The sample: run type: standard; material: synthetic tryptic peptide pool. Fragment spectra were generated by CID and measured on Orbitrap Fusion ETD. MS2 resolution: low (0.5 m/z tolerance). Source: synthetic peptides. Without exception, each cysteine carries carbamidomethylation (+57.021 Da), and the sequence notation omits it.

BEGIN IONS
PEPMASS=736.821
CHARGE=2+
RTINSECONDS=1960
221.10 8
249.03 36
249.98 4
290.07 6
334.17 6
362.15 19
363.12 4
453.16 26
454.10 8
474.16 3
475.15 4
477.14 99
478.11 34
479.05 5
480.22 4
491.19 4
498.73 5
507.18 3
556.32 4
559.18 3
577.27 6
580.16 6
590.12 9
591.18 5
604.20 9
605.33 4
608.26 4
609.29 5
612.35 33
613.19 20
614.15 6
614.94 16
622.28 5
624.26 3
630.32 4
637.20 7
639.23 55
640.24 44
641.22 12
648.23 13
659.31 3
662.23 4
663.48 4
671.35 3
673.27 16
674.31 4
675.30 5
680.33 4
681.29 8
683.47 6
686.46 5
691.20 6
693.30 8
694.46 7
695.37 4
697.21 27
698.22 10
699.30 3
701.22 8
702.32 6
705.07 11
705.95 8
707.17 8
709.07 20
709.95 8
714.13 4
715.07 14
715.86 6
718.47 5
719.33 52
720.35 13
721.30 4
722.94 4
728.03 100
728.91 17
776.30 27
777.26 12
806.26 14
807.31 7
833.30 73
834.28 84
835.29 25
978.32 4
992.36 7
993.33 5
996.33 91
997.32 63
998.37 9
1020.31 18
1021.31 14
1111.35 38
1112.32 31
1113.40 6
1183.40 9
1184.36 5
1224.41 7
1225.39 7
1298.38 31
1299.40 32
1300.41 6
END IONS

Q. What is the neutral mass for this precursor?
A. 1471.627 Da, which is the difference m/z − 1.00728 multiplied by 2.

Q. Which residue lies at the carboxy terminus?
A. R, arginine.

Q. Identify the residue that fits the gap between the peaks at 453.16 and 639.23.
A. That is a gap of 186.07, so it matches tryptophan (W) (residue mass 186.08).

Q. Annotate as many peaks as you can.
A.
- 290.07: y2 +DR
- 453.16: y3 +Y
- 639.23: y4 +W
- 776.30: y5 +H
- 833.30: y6 +G
- 996.33: y7 +Y
- 498.73: y7++
- 1111.35: y8 +D
- 556.32: y8++
- 1224.41: y9 +I
- 681.29: y10++ +H
- 249.03: b2 +(-17.03)-QH
- 362.15: b3 +I
- 477.14: b4 +D
- 697.21: b6 +YG
- 834.28: b7 +H
- 1020.31: b8 +W
- 1183.40: b9 +Y
- 1298.38: b10 +D
- 978.32: y7-H2O
- 221.10: a2
- 334.17: a3
- 806.26: a7
- 992.36: a8
- 728.03: p-H2O++
- 363.12: b3 13C
- 454.10: y3 13C
- 478.11: b4 13C
- 698.22: b6 13C
- 777.26: y5 13C
- 835.29: b7 13C
- 997.32: y7 13C
- 1021.31: b8 13C
- 1112.32: y8 13C
- 1184.36: b9 13C
- 1225.39: y9 13C

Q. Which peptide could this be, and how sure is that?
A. (-17.03)-QHIDYGHWYDR, probability 95%

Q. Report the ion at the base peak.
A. m/z 728.03 is p-H2O++: the whole peptide after loss of water.

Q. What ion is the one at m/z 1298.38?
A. The m/z 1298.38 peak is b10, meaning the first 10 residues (QHIDYGHWYD), charge 1+.

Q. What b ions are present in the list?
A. b2, b3, b4, b6, b7, b8, b9 and b10.